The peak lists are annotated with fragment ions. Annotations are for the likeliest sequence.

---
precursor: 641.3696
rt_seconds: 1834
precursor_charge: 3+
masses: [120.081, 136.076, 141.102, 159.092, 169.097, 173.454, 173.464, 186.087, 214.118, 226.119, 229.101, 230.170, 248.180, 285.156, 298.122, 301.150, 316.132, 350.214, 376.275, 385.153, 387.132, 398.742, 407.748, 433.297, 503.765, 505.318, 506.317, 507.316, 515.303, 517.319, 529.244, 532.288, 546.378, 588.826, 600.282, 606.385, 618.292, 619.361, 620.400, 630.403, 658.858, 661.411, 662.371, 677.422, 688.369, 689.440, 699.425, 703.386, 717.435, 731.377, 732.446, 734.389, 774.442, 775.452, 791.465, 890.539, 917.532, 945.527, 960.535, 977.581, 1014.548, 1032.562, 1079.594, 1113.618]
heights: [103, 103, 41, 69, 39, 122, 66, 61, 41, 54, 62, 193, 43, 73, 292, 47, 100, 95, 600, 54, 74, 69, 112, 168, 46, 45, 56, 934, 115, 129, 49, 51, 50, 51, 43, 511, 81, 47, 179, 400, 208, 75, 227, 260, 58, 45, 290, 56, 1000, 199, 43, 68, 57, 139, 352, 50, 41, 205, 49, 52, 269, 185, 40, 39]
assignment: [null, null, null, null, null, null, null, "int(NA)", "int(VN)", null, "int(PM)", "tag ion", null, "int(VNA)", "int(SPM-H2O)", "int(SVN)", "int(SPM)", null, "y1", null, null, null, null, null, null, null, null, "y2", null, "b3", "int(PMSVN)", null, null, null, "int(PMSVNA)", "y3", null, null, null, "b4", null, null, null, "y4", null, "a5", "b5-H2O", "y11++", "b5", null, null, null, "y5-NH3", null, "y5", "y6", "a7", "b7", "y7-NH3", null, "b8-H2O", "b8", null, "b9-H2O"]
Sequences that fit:
  (tmt)-SSLLSPMSVNAVMK(tmt) (prob. 0.99)
Mods: a TMT 6/10/11-plex tag on the N-terminus and a TMT 6/10/11-plex tag on K14
Formula: C78[13C]8H150N18[15N]2O24S2
Error: +4.5 ppm
Cleavages seen: 10 of 13
Organism: Homo sapiens
Peptide ends: one end was not made by the enzyme
Order taken from the database: S1-L3, P6-M7

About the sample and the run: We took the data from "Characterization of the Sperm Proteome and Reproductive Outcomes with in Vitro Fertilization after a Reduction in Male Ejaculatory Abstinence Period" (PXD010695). The sample under study is from Homo sapiens. Sample details: material: sperm from semen; clinical group: normal. Proteolytic enzyme: trypsin. Note that the data were acquired on Orbitrap Fusion with HCD fragmentation.